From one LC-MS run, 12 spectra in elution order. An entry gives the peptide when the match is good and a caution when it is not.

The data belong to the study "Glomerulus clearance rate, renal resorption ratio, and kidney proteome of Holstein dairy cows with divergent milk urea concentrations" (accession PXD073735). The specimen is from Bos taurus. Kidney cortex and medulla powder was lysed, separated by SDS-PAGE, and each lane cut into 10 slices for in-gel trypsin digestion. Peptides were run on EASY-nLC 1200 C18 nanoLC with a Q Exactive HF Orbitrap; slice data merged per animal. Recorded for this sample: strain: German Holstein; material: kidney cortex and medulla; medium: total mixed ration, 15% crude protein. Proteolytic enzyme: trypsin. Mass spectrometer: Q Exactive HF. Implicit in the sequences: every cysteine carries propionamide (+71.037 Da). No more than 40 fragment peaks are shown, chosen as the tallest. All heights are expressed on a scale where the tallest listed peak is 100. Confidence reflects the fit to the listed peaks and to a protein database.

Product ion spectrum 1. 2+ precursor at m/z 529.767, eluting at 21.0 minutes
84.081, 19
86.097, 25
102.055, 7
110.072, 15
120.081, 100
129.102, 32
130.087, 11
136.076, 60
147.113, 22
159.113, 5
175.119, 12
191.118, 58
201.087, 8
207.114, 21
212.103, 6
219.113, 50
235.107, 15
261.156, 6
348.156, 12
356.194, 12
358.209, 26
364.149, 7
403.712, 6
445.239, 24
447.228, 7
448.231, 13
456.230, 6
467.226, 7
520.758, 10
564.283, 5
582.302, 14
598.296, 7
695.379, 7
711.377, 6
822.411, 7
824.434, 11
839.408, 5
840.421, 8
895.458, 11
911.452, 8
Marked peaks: imm K-NH3 at 84.081, imm L/I at 86.097, imm E at 102.055, imm H at 110.072, imm F at 120.081, y1-H2O+ at 129.102, y1-NH3+ at 130.087, y1+ at 147.113, a2+ at 191.118, internal AE at 201.087, internal PN at 212.103, b2+ at 219.113, y2+ at 261.156, b3+ at 348.156, y6++ at 356.194, y3+ at 358.209, y4+ at 445.239, y8-H2O++ at 447.228, y8++ at 456.230, internal AELH(ox) at 467.226, p-H2O++ at 520.758, y5+ at 598.296, y6+ at 711.377, y7-H2O+ at 822.411, y7+ at 840.421, y8+ at 911.452
What it could be:
1) FAELH(ox)SPNK - 65%
2) something else - 35%

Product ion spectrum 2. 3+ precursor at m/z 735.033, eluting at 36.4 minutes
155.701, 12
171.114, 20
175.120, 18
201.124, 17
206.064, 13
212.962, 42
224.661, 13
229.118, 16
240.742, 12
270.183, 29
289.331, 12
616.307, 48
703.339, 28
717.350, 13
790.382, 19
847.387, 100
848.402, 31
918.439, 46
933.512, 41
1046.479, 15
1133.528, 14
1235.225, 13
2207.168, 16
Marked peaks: b2+ at 171.114, y1+ at 175.120, internal SL at 201.124, b3+ at 270.183, y5+ at 616.307, y6+ at 703.339, y7+ at 790.382, y8+ at 847.387, y9+ at 918.439, y10+ at 1046.479, y11+ at 1133.528
What it could be:
1) GLVQAGTGQGSLSQAGSSPTQDR at M+1 - 90%
Calculated mass: 2201.0673 Da

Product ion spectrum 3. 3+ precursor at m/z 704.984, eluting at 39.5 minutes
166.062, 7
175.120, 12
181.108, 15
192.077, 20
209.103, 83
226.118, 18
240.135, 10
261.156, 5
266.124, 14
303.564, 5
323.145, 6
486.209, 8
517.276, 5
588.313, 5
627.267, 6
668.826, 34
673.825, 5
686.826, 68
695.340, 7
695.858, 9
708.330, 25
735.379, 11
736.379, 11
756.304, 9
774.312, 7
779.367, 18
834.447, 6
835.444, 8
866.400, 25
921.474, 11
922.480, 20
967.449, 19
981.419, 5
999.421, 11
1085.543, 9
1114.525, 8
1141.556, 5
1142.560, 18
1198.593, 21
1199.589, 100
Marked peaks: b2-H2O+ at 240.135, y2+ at 261.156, b5++ at 323.145, b5-H2O+ at 627.267, y6+ at 708.330, b6-H2O+ at 756.304, b6+ at 774.312, y7+ at 779.367, y8+ at 866.400, y9+ at 967.449, b8-H2O+ at 981.419, b8+ at 999.421, y10+ at 1114.525
What it could be:
1) EKE(me)EDEPQFTSAGENFNK - 15%
2) EKEE(me)DEPQFTSAGENFNK - 15%
3) something else - 70%
Same sequence; the site is what is uncertain.

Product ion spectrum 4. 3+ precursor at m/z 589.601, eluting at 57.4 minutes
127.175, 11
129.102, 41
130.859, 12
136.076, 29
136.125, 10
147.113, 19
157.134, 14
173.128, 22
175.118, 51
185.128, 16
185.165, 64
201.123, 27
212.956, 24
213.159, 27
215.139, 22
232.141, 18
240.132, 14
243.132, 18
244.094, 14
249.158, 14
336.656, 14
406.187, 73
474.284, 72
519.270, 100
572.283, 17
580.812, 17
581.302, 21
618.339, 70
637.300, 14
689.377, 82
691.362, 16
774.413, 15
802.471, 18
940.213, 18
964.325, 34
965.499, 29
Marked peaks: internal LA-CO at 157.134, y1+ at 175.118, internal LA at 185.128, internal VL-CO at 185.165, internal VL at 213.159, internal EL-CO at 215.139, y2+ at 232.141, internal EL at 243.132, y3+ at 406.187, y4+ at 519.270, y5+ at 618.339, y6+ at 689.377, y7+ at 802.471, b9+ at 964.325
What it could be:
1) DGDNSM(ox)AQELAVLCGR at M+1 - 90%
Calculated mass: 1764.7771 Da

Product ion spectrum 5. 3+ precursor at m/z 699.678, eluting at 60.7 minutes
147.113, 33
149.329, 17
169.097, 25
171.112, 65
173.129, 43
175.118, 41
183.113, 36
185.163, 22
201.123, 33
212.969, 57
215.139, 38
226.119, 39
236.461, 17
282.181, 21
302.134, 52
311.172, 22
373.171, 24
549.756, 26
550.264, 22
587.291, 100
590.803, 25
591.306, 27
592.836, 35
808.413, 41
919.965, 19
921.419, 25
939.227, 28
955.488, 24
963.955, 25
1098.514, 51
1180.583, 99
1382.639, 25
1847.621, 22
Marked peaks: y1+ at 147.113, b2+ at 171.112, internal VSD at 302.134, b4+ at 373.171, y10++ at 590.803, y10++ isotope at 591.306, y7+ at 808.413, y8+ at 955.488, y10+ at 1180.583, y12+ at 1382.639
What it could be:
1) AVSDVLESDPQFGFEEAKK at M+1 - 90%
Calculated mass: 2095.0110 Da

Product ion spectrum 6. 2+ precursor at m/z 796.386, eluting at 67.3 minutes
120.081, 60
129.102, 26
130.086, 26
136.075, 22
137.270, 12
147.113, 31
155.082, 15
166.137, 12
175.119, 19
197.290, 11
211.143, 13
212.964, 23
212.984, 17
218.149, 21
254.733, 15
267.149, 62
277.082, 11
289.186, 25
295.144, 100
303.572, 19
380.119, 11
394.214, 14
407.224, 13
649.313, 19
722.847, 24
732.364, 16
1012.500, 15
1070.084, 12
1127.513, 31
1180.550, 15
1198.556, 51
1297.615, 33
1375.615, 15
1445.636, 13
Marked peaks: imm F at 120.081, y1-H2O+ at 129.102, y1-NH3+ at 130.086, y1+ at 147.113, y2+ at 218.149, a2+ at 267.149, y3+ at 289.186, b2+ at 295.144, b3+ at 394.214, y13++ at 649.313, y14++ at 722.847, y10+ at 1012.500, y11+ at 1127.513, y12-H2O+ at 1180.550, y12+ at 1198.556, y13+ at 1297.615, b14+ at 1445.636
What it could be:
1) FFVADTASEALEAAK and a sodium ion in place of a proton (+21.982 Da), position not fixed by the fragments - 90%

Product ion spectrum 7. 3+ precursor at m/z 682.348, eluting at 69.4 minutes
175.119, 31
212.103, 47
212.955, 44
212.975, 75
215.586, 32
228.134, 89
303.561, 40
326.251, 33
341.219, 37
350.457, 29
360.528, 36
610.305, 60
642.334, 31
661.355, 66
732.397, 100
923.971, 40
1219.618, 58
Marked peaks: y1+ at 175.119, internal PN at 212.103, b3+ at 228.134, b4+ at 341.219, y11++ at 610.305, y6+ at 661.355, y7+ at 732.397, y11+ at 1219.618
What it could be:
1) GGLLLGDEAPNFEANTTIGR - 90%
Calculated mass: 2044.0225 Da

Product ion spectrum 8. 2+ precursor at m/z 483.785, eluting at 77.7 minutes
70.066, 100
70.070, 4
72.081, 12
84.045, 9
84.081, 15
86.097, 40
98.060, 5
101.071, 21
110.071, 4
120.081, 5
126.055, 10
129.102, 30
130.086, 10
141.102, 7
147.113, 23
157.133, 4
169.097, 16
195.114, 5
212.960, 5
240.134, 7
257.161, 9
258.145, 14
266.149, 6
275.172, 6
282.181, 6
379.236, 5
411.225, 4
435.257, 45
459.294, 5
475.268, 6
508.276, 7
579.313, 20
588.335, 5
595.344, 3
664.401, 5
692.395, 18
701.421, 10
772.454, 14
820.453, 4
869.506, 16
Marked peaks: imm P at 70.066, imm E-H2O at 84.045, imm K-NH3 at 84.081, imm L/I at 86.097, imm Q at 101.071, y1-H2O+ at 129.102, y1-NH3+ at 130.086, internal PA-CO at 141.102, y1+ at 147.113, internal PA at 169.097, b2+ at 195.114, y2-H2O+ at 257.161, y2-NH3+ at 258.145, b3+ at 266.149, y2+ at 275.172, internal PAI at 282.181, b4+ at 379.236, internal PAIE at 411.225, y8++ at 435.257, y4+ at 459.294, p-NH3++ at 475.268, b5+ at 508.276, b6+ at 579.313, y5+ at 588.335, internal PAIEAI at 595.344, a7+ at 664.401, b7+ at 692.395, y6+ at 701.421, y7+ at 772.454, b8+ at 820.453, y8+ at 869.506
What it could be:
1) PPAIEAIQK - 99%
Calculated mass: 965.5546 Da

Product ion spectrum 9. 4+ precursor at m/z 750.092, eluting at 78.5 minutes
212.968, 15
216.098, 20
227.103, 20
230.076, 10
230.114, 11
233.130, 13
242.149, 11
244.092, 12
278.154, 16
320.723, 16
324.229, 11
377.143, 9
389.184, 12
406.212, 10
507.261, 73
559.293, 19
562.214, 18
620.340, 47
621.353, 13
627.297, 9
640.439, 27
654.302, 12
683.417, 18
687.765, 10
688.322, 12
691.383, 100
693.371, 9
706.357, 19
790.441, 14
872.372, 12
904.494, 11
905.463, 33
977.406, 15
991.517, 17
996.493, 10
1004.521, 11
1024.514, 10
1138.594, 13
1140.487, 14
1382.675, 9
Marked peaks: internal PE at 227.103, internal DN at 230.076, internal TQ at 230.114, b3+ at 242.149, internal GGE at 244.092, y2+ at 278.154, internal FDN at 377.143, y3-NH3+ at 389.184, y3+ at 406.212, y4+ at 507.261, internal PEGYD at 562.214, y5+ at 620.340, b7+ at 688.322, y6+ at 691.383, y7+ at 790.441, y8+ at 904.494, b9+ at 977.406, y9+ at 991.517, y10+ at 1138.594
What it could be:
1) VAAPEGYDCYFDNVGGEFSNVAITQMK at M+1 - 95%
Calculated mass: 2995.3368 Da

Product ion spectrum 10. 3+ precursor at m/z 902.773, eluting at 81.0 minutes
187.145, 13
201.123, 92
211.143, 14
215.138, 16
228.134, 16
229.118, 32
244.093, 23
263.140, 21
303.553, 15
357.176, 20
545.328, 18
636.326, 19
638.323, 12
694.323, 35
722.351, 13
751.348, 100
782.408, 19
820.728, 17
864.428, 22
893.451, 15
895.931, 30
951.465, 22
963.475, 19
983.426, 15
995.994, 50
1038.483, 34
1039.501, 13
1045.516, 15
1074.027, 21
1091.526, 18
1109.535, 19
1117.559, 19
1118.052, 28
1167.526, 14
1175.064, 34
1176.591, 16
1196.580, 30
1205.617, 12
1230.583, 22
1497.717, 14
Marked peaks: a2+ at 201.123, b2+ at 229.118, b3+ at 357.176, y6+ at 636.326, y14++ at 895.931, y16++ at 995.994, y17++ at 1045.516, y18++ at 1074.027, y19++ at 1117.559, y19++ isotope at 1118.052, y20++ at 1175.064, y21-NH3++ at 1230.583
What it could be:
1) DLQDSGVSIFFYEFQHRPSSFAK at M+1 - 90%
Calculated mass: 2704.2922 Da

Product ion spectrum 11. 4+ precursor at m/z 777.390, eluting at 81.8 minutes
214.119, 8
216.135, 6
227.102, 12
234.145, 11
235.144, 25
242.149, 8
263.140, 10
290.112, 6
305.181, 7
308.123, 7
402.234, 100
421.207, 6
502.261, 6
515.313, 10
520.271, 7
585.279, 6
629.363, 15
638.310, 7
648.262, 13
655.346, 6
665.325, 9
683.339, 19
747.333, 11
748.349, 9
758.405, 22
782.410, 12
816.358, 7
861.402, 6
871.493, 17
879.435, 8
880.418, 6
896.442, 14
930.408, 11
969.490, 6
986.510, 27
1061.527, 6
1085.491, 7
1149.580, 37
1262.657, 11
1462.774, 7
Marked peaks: internal VN at 214.119, y2-H2O+ at 216.135, internal PE at 227.102, y2+ at 234.145, a2+ at 235.144, b2+ at 263.140, internal YGS-H2O at 290.112, y3+ at 305.181, internal YGS at 308.123, y4+ at 402.234, internal GSYL at 421.207, y5+ at 515.313, y6+ at 629.363, a6+ at 655.346, b6-H2O+ at 665.325, b6+ at 683.339, y7+ at 758.405, b7+ at 782.410, y8+ at 871.493, b8-NH3+ at 879.435, b8+ at 896.442, y9-NH3+ at 969.490, y9+ at 986.510, y10+ at 1149.580, y11+ at 1262.657, y13+ at 1462.774
What it could be:
1) VYGSYLVNPESGYN(deam)VSLLYDLENLPASK at M+1 - 45%
2) VYGSYLVNPESGYNVSLLYDLENLPASK at M+2 - 40%
3) VYGSYLVN(deam)PESGYNVSLLYDLENLPASK at M+1 - 5%
The extra dalton could be deamidation or an isotope peak.

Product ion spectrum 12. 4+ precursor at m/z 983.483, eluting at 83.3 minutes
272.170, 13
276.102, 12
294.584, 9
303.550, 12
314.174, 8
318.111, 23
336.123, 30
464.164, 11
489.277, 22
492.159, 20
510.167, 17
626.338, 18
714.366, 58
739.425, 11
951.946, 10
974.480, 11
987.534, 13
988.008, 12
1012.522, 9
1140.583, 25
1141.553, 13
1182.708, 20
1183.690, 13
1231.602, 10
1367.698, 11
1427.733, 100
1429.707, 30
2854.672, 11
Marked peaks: internal TC at 276.102, b3-H2O+ at 318.111, b3+ at 336.123, y5+ at 489.277, b4-H2O+ at 492.159, b4+ at 510.167, y6+ at 626.338, y13++ at 714.366, y7+ at 739.425, y9+ at 987.534, y33+++ at 1140.583, y11+ at 1231.602, y26++ at 1367.698, y13+ at 1427.733
What it could be:
1) SM(ox)TCPSTGLTEDILTHIGNVASSVPVEDFTIHGGLSR at M+2 - 85%
2) something else - 15%
Calculated mass: 3927.8983 Da